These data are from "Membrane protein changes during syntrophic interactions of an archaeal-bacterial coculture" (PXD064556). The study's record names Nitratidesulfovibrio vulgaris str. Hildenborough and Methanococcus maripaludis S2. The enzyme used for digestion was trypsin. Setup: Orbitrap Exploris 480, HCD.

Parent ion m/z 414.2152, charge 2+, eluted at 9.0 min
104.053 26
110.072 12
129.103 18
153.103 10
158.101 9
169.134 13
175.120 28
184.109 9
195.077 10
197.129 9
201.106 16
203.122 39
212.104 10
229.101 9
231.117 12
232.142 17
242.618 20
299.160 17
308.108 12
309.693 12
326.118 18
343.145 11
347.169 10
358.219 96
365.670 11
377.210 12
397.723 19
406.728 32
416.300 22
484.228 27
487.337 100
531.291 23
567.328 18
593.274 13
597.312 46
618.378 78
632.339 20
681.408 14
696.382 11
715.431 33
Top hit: MVLHDGR (99%)
PTMs: none | Molecular formula: C34H58N12O10S | Bonds covered: 6 of 6 | From protein: Uncharacterized protein (DVU_0993, Q72DD6)
Marked peaks: 104.053 imm(M); 110.072 imm(H); 175.120 y1; 203.122 a2; 231.117 b2; 232.142 y2; 242.618 y4²⁺; 299.160 y5²⁺; 347.169 y3; 484.228 y4; 597.312 y5; 696.382 y6